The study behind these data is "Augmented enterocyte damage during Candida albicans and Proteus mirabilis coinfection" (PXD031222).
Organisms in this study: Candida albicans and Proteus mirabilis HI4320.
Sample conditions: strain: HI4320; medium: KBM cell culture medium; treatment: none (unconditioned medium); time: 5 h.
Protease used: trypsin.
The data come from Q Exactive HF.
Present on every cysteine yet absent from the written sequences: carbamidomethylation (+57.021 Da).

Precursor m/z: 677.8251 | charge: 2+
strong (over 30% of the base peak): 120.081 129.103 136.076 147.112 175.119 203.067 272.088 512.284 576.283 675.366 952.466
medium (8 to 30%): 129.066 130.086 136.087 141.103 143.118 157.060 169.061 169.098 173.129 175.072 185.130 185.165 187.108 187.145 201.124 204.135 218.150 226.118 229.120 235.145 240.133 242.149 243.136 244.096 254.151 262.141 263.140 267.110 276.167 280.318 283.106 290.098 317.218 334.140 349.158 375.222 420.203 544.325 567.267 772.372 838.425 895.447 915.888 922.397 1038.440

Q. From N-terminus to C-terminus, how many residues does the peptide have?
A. 12 residues long.

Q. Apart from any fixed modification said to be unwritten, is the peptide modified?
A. No.

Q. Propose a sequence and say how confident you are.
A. SDSLGGYMQQIR (confidence 99%)

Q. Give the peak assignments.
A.
| m/z | ion |
|---|---|
| 136.08 | imm(Y) |
| 175.07 | a2 |
| 175.12 | y1 |
| 203.07 | b2 |
| 272.09 | b3-18 |
| 290.10 | b3 |
| 544.33 | y4 |
| 675.37 | y5 |
| 838.43 | y6 |
| 895.45 | y7 |
| 952.47 | y8 |

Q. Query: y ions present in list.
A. y1, y4, y5, y6, y7 and y8.

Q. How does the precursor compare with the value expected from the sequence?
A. The m/z should be 677.8246 in theory, so the error is +0.7 ppm.